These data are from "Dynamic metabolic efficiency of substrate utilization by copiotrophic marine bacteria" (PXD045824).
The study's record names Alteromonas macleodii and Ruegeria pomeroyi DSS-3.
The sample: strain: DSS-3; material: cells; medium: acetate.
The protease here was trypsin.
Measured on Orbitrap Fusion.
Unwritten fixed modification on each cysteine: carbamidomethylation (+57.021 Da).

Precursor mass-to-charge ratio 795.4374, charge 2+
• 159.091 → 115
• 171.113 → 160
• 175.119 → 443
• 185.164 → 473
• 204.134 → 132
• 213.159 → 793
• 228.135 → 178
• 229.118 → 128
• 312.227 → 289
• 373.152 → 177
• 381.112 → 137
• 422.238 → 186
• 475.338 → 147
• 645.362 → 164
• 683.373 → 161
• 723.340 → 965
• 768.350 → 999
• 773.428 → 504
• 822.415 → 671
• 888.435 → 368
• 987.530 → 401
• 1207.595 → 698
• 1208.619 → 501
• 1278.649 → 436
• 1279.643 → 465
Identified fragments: y1 at 175.119 | y7 at 645.362 | y8 at 773.428 | y10 at 987.530 | y12 at 1207.595 | y13 at 1278.649 | b2 at 213.159 | b3 at 312.227 | a2 at 185.164 | VA internal at 171.113 | VAG internal at 228.135 | y13+i at 1279.643
Assignment: LVVAGYVDQGGSGIVR (90%)
Modified residues: none; Chemical formula: C70H116N20O22; Theoretical neutral mass: 1588.8573 Da; Intensity explained: 52%; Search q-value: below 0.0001; Protein match: Branched-chain amino acid ABC transporter, periplasmic substrate-binding protein (SPO1939, Q5LS31); Protein positions: 225-240